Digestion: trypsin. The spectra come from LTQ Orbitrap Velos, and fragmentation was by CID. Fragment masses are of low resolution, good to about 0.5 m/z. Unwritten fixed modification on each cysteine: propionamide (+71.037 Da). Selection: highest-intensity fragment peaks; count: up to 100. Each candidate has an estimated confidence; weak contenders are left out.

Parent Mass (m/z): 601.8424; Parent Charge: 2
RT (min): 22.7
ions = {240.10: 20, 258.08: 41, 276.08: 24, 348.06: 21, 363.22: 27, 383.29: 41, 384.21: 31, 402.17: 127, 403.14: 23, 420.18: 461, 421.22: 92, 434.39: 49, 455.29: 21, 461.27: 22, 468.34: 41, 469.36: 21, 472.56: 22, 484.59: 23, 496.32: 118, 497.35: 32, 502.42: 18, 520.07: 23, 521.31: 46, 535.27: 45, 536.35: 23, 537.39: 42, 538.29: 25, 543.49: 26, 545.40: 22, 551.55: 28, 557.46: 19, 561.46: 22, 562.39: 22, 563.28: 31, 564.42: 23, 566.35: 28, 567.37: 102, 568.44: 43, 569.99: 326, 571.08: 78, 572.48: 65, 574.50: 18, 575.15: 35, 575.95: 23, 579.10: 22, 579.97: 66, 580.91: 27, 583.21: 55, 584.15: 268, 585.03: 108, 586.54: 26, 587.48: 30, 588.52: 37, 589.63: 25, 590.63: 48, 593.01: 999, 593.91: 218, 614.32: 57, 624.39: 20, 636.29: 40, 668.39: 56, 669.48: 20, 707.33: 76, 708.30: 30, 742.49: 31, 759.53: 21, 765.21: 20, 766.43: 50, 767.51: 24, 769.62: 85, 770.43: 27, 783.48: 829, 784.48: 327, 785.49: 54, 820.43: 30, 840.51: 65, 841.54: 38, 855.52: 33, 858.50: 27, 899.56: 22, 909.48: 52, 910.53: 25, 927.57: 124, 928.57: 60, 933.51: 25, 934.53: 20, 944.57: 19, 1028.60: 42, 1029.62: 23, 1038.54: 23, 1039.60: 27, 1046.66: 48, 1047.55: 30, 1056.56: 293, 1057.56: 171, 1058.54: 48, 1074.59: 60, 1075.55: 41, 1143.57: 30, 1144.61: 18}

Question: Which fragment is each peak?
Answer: 276.08: y2 | 363.22: y3 | 383.29: b3 | 402.17: y4-18 | 420.18: y4 | 421.22: y4 isotope | 468.34: a4 | 496.32: b4 | 497.35: b4 isotope | 535.27: y5 | 567.37: b5 | 568.44: b5 isotope | 593.01: precursor-18(2+) | 636.29: y6 | 668.39: b6 | 669.48: b6 isotope | 707.33: y7 | 708.30: y7 isotope | 766.43: b7-17 | 767.51: b7-17 isotope | 783.48: b7 | 784.48: b7 isotope | 820.43: y8 | 840.51: b8 | 841.54: b8 isotope | 909.48: b9-18 | 927.57: b9 | 928.57: b9 isotope | 933.51: y9 | 1038.54: b10-18 | 1039.60: b10-17 | 1046.66: y10 | 1047.55: y10 isotope | 1056.56: b10 | 1057.56: b10 isotope

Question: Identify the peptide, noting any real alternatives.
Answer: RILIATDGSEK
Confidence in the match: 0.99

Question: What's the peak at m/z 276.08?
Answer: The peak at m/z 276.08 is y2: the last 2 residues (EK), charge 1+.

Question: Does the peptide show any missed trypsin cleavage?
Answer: Missed sites: 1, after R1.

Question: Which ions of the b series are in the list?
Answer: b3, b4, b5, b6, b7, b8, b9 and b10.

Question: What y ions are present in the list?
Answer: y2, y3, y4, y5, y6, y7, y8, y9 and y10.